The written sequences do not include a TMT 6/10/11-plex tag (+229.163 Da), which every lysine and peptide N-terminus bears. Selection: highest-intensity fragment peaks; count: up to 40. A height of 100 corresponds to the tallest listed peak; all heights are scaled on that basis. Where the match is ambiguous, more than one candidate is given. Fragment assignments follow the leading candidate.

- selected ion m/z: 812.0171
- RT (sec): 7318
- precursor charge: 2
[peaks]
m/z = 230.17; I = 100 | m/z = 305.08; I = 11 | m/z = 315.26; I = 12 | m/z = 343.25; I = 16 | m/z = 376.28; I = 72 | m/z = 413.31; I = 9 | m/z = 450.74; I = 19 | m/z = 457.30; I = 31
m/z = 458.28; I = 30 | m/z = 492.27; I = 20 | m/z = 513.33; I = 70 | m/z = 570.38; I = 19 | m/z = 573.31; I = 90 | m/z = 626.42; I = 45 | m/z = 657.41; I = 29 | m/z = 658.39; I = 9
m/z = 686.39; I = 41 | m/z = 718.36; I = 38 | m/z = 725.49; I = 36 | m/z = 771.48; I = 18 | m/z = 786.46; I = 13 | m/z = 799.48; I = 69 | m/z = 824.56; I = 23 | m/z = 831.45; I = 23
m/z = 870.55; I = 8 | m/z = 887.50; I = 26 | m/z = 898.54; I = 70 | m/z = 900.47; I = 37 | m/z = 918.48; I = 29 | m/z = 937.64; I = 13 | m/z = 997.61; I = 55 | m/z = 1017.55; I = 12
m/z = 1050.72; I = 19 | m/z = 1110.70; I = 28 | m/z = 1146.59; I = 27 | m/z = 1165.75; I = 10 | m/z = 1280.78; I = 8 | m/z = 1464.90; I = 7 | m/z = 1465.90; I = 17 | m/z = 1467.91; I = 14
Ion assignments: 376.28 (y1 +K) | 513.33 (y2 +H) | 626.42 (y3 +L) | 725.49 (y4 +V) | 824.56 (y5 +V) | 937.64 (y6 +L) | 1050.72 (y7 +L) | 1165.75 (y8 +D) | 1280.78 (y9 +D) | 343.25 (b1 +L) | 458.28 (b2 +D) | 573.31 (b3 +D) | 686.39 (b4 +L) | 799.48 (b5 +L) | 898.54 (b6 +V) | 997.61 (b7 +V) | 1110.70 (b8 +L) | 315.26 (a1) | 658.39 (a4) | 771.48 (a5) | 870.55 (a6) | 230.17 (whole tag)
Peptide: LDDLLVVLHK - 0.99
Mods: only the fixed ones
Molecular formula: C70[13C]8H133N15[15N]2O19
Mass error: +1.5 ppm
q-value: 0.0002
From protein: Serine/threonine-protein phosphatase rdgC (rdgC, P40421)
Residues: 163-172
Organism: Drosophila melanogaster
Measured neutral mass: 1622.020 Da
Residues the ladder does not order: none

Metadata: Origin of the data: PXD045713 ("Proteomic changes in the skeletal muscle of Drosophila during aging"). Sample species: Drosophila melanogaster. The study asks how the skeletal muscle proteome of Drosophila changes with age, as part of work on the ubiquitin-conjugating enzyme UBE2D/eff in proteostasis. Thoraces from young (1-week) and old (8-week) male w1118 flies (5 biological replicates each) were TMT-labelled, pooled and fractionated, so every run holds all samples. Sample details: run type: fraction series; strain: w1118; material: thorax (skeletal muscle), male; mixed conditions: age 1 week and 8 weeks; fraction: 11. Protein cleavage by trypsin. Fragmentation was carried out by HCD, with Orbitrap Fusion as the instrument.